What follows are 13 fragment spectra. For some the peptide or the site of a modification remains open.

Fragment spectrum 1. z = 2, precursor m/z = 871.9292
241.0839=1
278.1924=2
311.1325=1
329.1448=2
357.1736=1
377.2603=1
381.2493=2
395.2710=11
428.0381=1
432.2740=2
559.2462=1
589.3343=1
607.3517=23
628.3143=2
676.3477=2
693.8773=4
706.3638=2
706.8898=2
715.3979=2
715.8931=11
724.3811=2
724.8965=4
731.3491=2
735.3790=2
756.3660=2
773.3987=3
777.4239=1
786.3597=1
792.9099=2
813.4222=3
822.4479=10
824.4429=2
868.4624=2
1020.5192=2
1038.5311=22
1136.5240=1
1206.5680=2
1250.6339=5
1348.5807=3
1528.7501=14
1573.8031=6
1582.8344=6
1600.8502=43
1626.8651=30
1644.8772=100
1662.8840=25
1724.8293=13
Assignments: 395.2710 = y3 +TLR[Label:13C(6)] | 607.3517 = y5 +PD | 1528.7501 = y12 | 329.1448 = b3 +VDN | 868.4624 = b7 | 1136.5240 = b9 +TS[Phospho] | 1348.5807 = b11 +PD | 377.2603 = y3-H2O | 589.3343 = y5-H2O | 777.4239 = y7-H3PO4 | 715.8931 = y12-H3PO4^2 | 756.3660 = y12-NH3^2 | 773.3987 = y13-H3PO4^2 | 311.1325 = b3-H2O | 1038.5311 = b9-H3PO4
Possible peptides: {"VDNLTYR[Label:13C(6)]TS[Phospho]PDTLR[Label:13C(6)]": 0.85}
Modified residues: a heavy SILAC label on R7, phosphorylation on S9 and a heavy SILAC label on R14 | Taxon: Homo sapiens | Observed mass: 1741.844 Da | Residues whose order the peaks leave open: V1-D2, L4-R7, T8-S9, P10-D11, T12-R14

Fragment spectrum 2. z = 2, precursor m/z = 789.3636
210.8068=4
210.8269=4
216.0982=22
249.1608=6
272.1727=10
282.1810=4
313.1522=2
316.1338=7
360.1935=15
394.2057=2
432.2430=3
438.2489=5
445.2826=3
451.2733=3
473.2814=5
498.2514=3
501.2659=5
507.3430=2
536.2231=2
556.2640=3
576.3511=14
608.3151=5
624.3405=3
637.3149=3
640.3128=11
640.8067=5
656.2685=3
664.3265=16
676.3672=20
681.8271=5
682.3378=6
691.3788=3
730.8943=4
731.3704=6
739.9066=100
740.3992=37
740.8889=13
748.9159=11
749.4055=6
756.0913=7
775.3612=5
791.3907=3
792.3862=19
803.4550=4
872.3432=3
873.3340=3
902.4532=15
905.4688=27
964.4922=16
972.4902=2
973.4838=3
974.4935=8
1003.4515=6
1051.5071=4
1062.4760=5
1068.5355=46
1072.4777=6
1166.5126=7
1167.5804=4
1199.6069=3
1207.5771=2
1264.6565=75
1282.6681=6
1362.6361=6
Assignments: 432.2430 = y3 +NHR[Label:13C(6)] | 1003.4515 = y7 | 1166.5126 = y8 +Y | 1362.6361 = y10 +PV | 681.8271 = y10^2 | 216.0982 = b2 +SQ | 313.1522 = b3 +P | 501.2659 = y4-H3PO4 | 664.3265 = y5-H3PO4 | 792.3862 = y6-H3PO4 | 873.3340 = y6-NH3 | 905.4688 = y7-H3PO4 | 1068.5355 = y8-H3PO4 | 1264.6565 = y10-H3PO4 | 394.2057 = b4-H2O | 360.1935 = PVY internal | 473.2814 = PVYI internal
Possible peptides: {"SQPVYIQYS[Phospho]NHR[Label:13C(6)]": 0.50}
Observed mass: 1576.713 Da

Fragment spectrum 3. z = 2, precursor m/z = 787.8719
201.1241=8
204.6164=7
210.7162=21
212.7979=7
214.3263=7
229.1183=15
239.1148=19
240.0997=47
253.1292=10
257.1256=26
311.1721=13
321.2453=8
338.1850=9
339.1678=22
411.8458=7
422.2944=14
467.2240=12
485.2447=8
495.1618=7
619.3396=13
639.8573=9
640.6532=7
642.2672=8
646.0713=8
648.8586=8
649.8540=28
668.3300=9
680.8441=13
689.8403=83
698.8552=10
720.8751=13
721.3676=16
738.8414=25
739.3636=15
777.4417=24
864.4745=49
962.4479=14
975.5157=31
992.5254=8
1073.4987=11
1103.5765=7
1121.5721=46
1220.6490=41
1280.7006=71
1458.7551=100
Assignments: 321.2453 = y3 +GIK[Label:2H(4)] | 422.2944 = y4 +T | 962.4479 = y9 | 257.1256 = b2 +QQ | 485.2447 = b4 +VE | 777.4417 = y8-H3PO4 | 864.4745 = y9-H3PO4 | 992.5254 = y10-H3PO4 | 1073.4987 = y10-NH3 | 1121.5721 = y11-H3PO4 | 1220.6490 = y12-H3PO4 | 239.1148 = b2-H2O | 240.0997 = b2-NH3 | 338.1850 = b3-H2O | 339.1678 = b3-NH3 | 467.2240 = b4-H2O
Possible peptides: {"QQVEQSSAS[Phospho]QTGIK[Label:2H(4)]": 0.60, "QQVEQSS[Phospho]ASQTGIK[Label:2H(4)]": 0.35}
Same sequence; the site is what is uncertain.
Taxon: Homo sapiens | Observed mass: 1573.729 Da

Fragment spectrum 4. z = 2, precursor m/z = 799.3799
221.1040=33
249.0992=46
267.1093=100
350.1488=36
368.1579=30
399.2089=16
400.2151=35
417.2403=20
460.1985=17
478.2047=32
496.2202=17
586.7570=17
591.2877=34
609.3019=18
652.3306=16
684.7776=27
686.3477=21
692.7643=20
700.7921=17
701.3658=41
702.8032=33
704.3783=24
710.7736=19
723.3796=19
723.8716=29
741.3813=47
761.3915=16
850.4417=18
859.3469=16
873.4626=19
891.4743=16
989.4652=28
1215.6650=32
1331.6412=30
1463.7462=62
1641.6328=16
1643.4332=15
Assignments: 989.4652 = y8 | 1331.6412 = y11 +TQL | 267.1093 = b2 +EH | 368.1579 = b3 +T | 496.2202 = b4 +Q | 609.3019 = b5 +L | 850.4417 = b7 +LQ | 859.3469 = y7-NH3 | 891.4743 = y8-H3PO4 | 249.0992 = b2-H2O | 350.1488 = b3-H2O | 478.2047 = b4-H2O | 591.2877 = b5-H2O | 704.3783 = b6-H2O
Possible peptides: {"EHTQLLQQS[Phospho]SSQK[Label:2H(4)]": 0.30, "EHTQLLQQSS[Phospho]SQK[Label:2H(4)]": 0.30, "EHTQLLQQSSS[Phospho]QK[Label:2H(4)]": 0.25}
Same sequence; the site is what is uncertain.
Taxon: Homo sapiens | Observed mass: 1596.745 Da

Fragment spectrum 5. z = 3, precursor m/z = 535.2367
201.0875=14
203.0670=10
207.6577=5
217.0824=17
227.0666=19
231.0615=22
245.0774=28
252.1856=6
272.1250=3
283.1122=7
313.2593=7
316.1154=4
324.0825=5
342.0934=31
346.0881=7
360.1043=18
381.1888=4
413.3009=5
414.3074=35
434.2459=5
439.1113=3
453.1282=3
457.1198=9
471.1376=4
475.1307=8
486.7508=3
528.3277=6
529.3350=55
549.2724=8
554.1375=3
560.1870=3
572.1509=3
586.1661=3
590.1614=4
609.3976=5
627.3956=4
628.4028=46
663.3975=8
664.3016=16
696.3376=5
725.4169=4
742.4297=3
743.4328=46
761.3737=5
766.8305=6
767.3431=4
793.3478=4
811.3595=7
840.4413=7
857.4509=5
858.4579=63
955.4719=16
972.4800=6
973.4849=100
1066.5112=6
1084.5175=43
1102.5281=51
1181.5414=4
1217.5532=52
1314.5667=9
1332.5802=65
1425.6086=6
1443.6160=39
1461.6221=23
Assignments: 252.1856 = y2 +TK[Label:2H(4)] | 696.3376 = y6 | 811.3595 = y7 +D | 434.2459 = b4 | 549.2724 = b5 +D | 664.3016 = b6 +D | 793.3478 = b7 +E
Possible peptides: {"R[Label:13C(6)]AAEDDEDDDVDTK[Label:2H(4)]": 0.70}
Observed mass: 1602.688 Da

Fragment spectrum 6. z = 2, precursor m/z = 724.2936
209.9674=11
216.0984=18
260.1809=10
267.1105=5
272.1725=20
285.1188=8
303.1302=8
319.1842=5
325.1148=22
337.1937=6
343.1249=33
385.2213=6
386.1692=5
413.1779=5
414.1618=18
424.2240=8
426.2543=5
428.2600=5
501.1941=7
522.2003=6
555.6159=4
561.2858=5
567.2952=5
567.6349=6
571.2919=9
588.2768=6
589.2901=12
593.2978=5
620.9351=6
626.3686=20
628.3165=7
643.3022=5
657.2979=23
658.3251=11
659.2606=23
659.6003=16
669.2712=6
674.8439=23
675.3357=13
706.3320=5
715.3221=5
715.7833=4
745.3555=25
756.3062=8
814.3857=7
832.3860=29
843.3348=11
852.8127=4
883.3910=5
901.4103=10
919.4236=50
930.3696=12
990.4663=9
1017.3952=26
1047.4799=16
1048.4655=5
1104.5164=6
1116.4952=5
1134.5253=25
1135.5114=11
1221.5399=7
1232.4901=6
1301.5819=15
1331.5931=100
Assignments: 522.2003 = y4 | 669.2712 = y5 +F | 756.3062 = y6 +S | 843.3348 = y7 +S | 930.3696 = y8 +S | 1017.3952 = y9 +S | 1232.4901 = y12 +SGA | 216.0984 = b2 +QS | 303.1302 = b3 +S | 337.1937 = y3-H3PO4 | 424.2240 = y4-H3PO4 | 571.2919 = y5-H3PO4 | 658.3251 = y6-H3PO4 | 745.3555 = y7-H3PO4 | 832.3860 = y8-H3PO4 | 919.4236 = y9-H3PO4 | 990.4663 = y10-H3PO4 | 1047.4799 = y11-H3PO4 | 1221.5399 = y13-H3PO4 | 285.1188 = b3-H2O | 343.1249 = b4-NH3 | 413.1779 = b5-H2O | 414.1618 = b5-NH3 | 501.1941 = b6-NH3 | 715.7833 = prec-NH3^2
Possible peptides: {"QSSGASSSSFSSS[Phospho]R[Label:13C(6)]": 0.50, "QSSGASSSSFSS[Phospho]SR[Label:13C(6)]": 0.40, "QSSGASSSSFS[Phospho]SSR[Label:13C(6)]": 0.10}
Same sequence; the site is what is uncertain.
Taxon: Homo sapiens | Observed mass: 1446.573 Da

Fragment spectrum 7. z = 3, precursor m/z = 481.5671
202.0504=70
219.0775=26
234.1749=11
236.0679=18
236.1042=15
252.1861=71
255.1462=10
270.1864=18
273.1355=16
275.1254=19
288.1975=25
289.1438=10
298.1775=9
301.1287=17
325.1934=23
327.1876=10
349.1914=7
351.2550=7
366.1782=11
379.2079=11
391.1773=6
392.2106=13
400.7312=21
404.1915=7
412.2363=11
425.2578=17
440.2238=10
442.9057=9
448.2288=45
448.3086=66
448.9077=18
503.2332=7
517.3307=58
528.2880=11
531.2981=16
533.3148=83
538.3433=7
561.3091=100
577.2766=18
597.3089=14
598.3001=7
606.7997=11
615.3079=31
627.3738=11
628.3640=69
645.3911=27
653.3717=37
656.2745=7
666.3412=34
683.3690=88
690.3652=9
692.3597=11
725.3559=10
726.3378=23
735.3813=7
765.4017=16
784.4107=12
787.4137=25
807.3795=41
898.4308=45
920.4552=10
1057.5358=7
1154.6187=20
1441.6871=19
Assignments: 288.1975 = y2 +HK[Label:2H(4)] | 425.2578 = y3 +H | 538.3433 = y4 +I | 653.3717 = y5 +D | 327.1876 = y5^2 | 784.4107 = y6 +M | 379.2079 = b3 +R[Label:13C(6)]SE | 270.1864 = y2-H2O | 448.2288 = b4-H3PO4 | 561.3091 = b5-H3PO4 | 692.3597 = b6-H3PO4 | 807.3795 = b7-H3PO4 | 404.1915 = b7-H3PO4^2 | 920.4552 = b8-H3PO4 | 1057.5358 = b9-H3PO4 | 448.9077 = prec-H3PO4^3 | 366.1782 = DIH internal
Possible peptides: {"R[Label:13C(6)]SES[Phospho]LMDIHHK[Label:2H(4)]": 0.95}
Modified residues: a heavy SILAC label on R1, phosphorylation on S4 and a SILAC label on K11 | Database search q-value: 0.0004 | Taxon: Homo sapiens | Observed mass: 1441.679 Da | Residues whose order the peaks leave open: R1-E3, S4-L5, H10-K11

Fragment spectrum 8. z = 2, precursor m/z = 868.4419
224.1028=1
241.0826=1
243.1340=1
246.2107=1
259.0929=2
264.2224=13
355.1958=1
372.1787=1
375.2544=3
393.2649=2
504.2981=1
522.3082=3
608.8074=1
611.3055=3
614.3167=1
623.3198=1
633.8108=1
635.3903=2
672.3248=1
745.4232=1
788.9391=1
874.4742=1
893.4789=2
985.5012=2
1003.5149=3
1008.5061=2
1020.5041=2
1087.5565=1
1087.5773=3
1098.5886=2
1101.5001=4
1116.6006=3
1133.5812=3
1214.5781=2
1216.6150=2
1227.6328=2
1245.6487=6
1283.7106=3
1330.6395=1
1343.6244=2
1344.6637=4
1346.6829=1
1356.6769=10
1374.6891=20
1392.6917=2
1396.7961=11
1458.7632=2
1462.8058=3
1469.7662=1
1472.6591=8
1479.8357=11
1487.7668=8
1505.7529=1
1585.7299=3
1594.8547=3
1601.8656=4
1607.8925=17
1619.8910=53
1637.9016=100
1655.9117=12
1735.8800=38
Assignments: 264.2224 = y2 +IK[Label:2H(4)] | 393.2649 = y3 +E | 522.3082 = y4 +E | 635.3903 = y5 +L | 893.4789 = y7 +EE | 1008.5061 = y8 +D | 1283.7106 = y10 +LR[Label:13C(6)] | 1396.7961 = y11 +L | 1101.5001 = b9 | 1214.5781 = b10 +L | 1343.6244 = b11 +E | 1472.6591 = b12 +E | 246.2107 = y2-H2O | 375.2544 = y3-H2O | 504.2981 = y4-H2O | 1479.8357 = y12-H2O | 355.1958 = b4-H3PO4 | 874.4742 = b8-H3PO4 | 1003.5149 = b9-H3PO4 | 1116.6006 = b10-H3PO4 | 1245.6487 = b11-H3PO4 | 623.3198 = b11-H3PO4^2 | 1374.6891 = b12-H3PO4 | 1487.7668 = b13-H3PO4 | 1735.8800 = prec | 372.1787 = EEL internal
Possible peptides: {"AS[Phospho]TLLR[Label:13C(6)]DEELEEIK[Label:2H(4)]": 0.50, "AST[Phospho]LLR[Label:13C(6)]DEELEEIK[Label:2H(4)]": 0.50}
Same sequence; the site is what is uncertain.
Taxon: Homo sapiens | Observed mass: 1734.869 Da

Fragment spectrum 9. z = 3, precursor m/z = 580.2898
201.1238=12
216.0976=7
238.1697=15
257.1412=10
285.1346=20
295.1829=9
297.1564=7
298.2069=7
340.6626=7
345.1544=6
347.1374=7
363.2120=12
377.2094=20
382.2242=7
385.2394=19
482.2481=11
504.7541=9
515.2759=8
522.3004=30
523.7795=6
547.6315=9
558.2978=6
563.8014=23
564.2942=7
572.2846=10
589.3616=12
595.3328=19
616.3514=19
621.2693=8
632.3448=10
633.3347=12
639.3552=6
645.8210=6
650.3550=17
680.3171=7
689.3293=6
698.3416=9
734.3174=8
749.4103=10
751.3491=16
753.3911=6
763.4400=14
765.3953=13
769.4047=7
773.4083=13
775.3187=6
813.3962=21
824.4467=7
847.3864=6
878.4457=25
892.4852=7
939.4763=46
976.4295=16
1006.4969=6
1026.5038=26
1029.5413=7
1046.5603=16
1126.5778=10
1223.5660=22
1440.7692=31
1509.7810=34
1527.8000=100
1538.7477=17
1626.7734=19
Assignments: 238.1697 = y2 +SK[Label:2H(4)] | 385.2394 = y3 +F | 522.3004 = y4 +H | 650.3550 = y5 +Q | 763.4400 = y6 +I | 382.2242 = y6^2 | 892.4852 = y7 +E | 1046.5603 = y9 +PG | 523.7795 = y9^2 | 1538.7477 = y12 +YR[Label:13C(6)]S[Phospho] | 813.3962 = y13^2 +S | 201.1238 = b2 +LS | 847.3864 = b7 | 976.4295 = b8 +E | 751.3491 = b12^2 | 632.3448 = y5-H2O | 633.3347 = y5-NH3 | 1029.5413 = y9-NH3 | 515.2759 = y9-NH3^2 | 558.2978 = y10-H3PO4^2 | 639.3552 = y11-H3PO4^2 | 1440.7692 = y12-H3PO4 | 1527.8000 = y13-H3PO4 | 595.3328 = b5-H3PO4 | 749.4103 = b7-H3PO4 | 878.4457 = b8-H3PO4 | 547.6315 = prec-H3PO4^3 | 257.1412 = HF-CO internal | 285.1346 = HF internal
Possible peptides: {"LSYR[Label:13C(6)]S[Phospho]PGEIQHFSK[Label:2H(4)]": 0.99}
Modified residues: a heavy SILAC label on R4, phosphorylation on S5 and a SILAC label on K14 | Taxon: Homo sapiens | Observed mass: 1737.848 Da | Residues whose order the peaks leave open: Y3-S5, P6-G7, S13-K14

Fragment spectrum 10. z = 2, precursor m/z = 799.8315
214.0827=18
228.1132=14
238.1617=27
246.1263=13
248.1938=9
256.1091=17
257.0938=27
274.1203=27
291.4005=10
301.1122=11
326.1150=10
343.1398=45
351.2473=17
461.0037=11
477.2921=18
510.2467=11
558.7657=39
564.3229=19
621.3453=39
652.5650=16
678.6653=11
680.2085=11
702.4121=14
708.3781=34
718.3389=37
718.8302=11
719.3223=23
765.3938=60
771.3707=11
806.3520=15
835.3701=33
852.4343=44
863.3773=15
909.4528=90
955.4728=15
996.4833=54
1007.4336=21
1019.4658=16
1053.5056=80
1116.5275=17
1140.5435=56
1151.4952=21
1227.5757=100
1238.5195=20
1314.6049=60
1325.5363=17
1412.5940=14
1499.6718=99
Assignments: 238.1617 = y2 +GR[Label:13C(6)] | 351.2473 = y3 +L | 719.3223 = y7 | 806.3520 = y8 +S | 863.3773 = y9 +G | 1007.4336 = y11 +GS | 1151.4952 = y13 +GS | 1238.5195 = y14 +S | 1325.5363 = y15 +S | 1412.5940 = y16 +S | 274.1203 = b2 +WS | 477.2921 = y5-H3PO4 | 564.3229 = y6-H3PO4 | 621.3453 = y7-H3PO4 | 708.3781 = y8-H3PO4 | 765.3938 = y9-H3PO4 | 852.4343 = y10-H3PO4 | 909.4528 = y11-H3PO4 | 996.4833 = y12-H3PO4 | 1053.5056 = y13-H3PO4 | 1140.5435 = y14-H3PO4 | 1227.5757 = y15-H3PO4 | 1314.6049 = y16-H3PO4 | 256.1091 = b2-H2O | 343.1398 = b3-H2O | 246.1263 = a2
Possible peptides: {"WSSSGSGSGSGSGS[Phospho]LGR[Label:13C(6)]": 0.90, "WSSSGSGSGSGS[Phospho]GSLGR[Label:13C(6)]": 0.05}
Same sequence; the site is what is uncertain.
Modified residues: phosphorylation on S14 and a heavy SILAC label on R17 | Taxon: Homo sapiens | Observed mass: 1597.648 Da | Residues whose order the peaks leave open: G5-S6, G7-S8, G11-S14, G16-R17

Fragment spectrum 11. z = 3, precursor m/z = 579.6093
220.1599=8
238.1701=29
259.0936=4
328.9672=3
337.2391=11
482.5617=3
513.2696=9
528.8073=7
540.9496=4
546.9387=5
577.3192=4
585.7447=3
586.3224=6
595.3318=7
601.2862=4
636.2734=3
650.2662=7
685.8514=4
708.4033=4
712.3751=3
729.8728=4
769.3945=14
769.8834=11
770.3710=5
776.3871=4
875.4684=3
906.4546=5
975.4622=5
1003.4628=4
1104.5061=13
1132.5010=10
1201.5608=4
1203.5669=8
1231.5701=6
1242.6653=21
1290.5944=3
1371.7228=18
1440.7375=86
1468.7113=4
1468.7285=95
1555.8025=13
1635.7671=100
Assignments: 238.1701 = y2 +SK[Label:2H(4)] | 337.2391 = y3 +V | 708.4033 = y6 +LEE | 528.8073 = y8^2 +R[Label:13C(6)]W | 586.3224 = y9^2 +D | 1242.6653 = y10 +A | 1371.7228 = y11 +E | 729.8728 = y12^2 +S | 1555.8025 = y13 +P | 636.2734 = b10^2 | 220.1599 = y2-H2O | 577.3192 = y5-H2O | 1440.7375 = y12-H2O | 769.3945 = y13-H2O^2 | 769.8834 = y13-NH3^2 | 259.0936 = EE internal
Possible peptides: {"T[Phospho]PSEADR[Label:13C(6)]WLEEVSK[Label:2H(4)]": 0.65, "TPS[Phospho]EADR[Label:13C(6)]WLEEVSK[Label:2H(4)]": 0.30}
Same sequence; the site is what is uncertain.
Taxon: Homo sapiens | Observed mass: 1735.806 Da

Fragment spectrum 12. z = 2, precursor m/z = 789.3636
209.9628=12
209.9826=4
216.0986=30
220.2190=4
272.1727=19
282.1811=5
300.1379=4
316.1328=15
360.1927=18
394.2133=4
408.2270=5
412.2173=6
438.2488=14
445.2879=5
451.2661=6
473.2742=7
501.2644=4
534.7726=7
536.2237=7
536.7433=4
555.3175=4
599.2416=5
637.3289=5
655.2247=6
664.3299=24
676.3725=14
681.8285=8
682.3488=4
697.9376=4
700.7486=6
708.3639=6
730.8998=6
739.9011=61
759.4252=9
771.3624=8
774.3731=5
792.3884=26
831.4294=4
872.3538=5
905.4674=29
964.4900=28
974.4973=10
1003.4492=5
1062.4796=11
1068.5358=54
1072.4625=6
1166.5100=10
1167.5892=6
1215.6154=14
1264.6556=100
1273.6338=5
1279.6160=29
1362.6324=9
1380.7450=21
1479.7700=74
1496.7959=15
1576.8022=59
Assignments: 599.2416 = y4 | 1003.4492 = y7 +IQY | 1166.5100 = y8 +Y | 1362.6324 = y10 +PV | 216.0986 = b2 +SQ | 412.2173 = b4 +PV | 501.2644 = y4-H3PO4 | 664.3299 = y5-H3PO4 | 792.3884 = y6-H3PO4 | 872.3538 = y6-H2O | 905.4674 = y7-H3PO4 | 1068.5358 = y8-H3PO4 | 534.7726 = y8-H3PO4^2 | 1264.6556 = y10-H3PO4 | 394.2133 = b4-H2O | 360.1927 = PVY internal | 473.2742 = PVYI internal
Possible peptides: {"SQPVYIQYS[Phospho]NHR[Label:13C(6)]": 0.99}
Modified residues: phosphorylation on S9 and a heavy SILAC label on R12 | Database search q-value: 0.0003 | Taxon: Homo sapiens | Observed mass: 1576.713 Da | Residues whose order the peaks leave open: S1-Q2, P3-V4, I6-Y8, S9-R12

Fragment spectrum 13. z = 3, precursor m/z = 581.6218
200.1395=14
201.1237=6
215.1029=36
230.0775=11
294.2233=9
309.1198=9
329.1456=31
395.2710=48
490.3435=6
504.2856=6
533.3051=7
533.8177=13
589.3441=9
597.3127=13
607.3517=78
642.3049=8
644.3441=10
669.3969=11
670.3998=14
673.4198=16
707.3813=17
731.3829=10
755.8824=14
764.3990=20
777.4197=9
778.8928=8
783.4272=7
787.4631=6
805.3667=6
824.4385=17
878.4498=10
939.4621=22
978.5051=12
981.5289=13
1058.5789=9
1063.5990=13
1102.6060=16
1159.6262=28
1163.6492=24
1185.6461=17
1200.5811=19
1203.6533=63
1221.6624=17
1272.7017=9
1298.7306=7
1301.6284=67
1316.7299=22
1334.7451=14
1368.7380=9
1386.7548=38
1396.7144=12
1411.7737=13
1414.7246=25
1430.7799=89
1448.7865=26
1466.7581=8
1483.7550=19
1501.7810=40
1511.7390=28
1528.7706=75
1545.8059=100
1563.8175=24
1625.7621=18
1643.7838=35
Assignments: 294.2233 = y2 +LR[Label:13C(6)] | 395.2710 = y3 +T | 607.3517 = y5 +PD | 1200.5811 = y9 | 1301.6284 = y10 +T | 1414.7246 = y11 +L | 1643.7838 = y13 +DN | 215.1029 = b2 +VD | 329.1456 = b3 +N | 589.3441 = y5-H2O | 777.4197 = y7-H3PO4 | 1102.6060 = y9-H3PO4 | 1203.6533 = y10-H3PO4 | 1316.7299 = y11-H3PO4 | 1396.7144 = y11-H2O | 1430.7799 = y12-H3PO4 | 1511.7390 = y12-NH3 | 755.8824 = y12-H2O^2 | 1545.8059 = y13-H3PO4 | 1625.7621 = y13-H2O | 230.0775 = DN internal
Possible peptides: {"VDNLTYR[Label:13C(6)]TS[Phospho]PDTLR[Label:13C(6)]": 0.90, "VDNLTYR[Label:13C(6)]T[Phospho]SPDTLR[Label:13C(6)]": 0.05}
Same sequence; the site is what is uncertain.
Modified residues: a heavy SILAC label on R7, phosphorylation on S9 and a heavy SILAC label on R14 | Taxon: Homo sapiens | Observed mass: 1741.844 Da | Residues whose order the peaks leave open: Y6-S9, P10-D11, L13-R14

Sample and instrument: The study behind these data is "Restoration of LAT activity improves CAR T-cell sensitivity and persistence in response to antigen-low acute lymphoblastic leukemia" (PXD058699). Taxonomy: Homo sapiens. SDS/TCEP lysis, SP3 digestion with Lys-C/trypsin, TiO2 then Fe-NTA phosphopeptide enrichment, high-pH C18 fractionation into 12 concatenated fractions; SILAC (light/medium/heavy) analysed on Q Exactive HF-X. The proteins had been digested by trypsin. Measured on Q Exactive HF-X. The peak lists were processed by MaxQuant, which moves fragments of known charge to their 1+ m/z.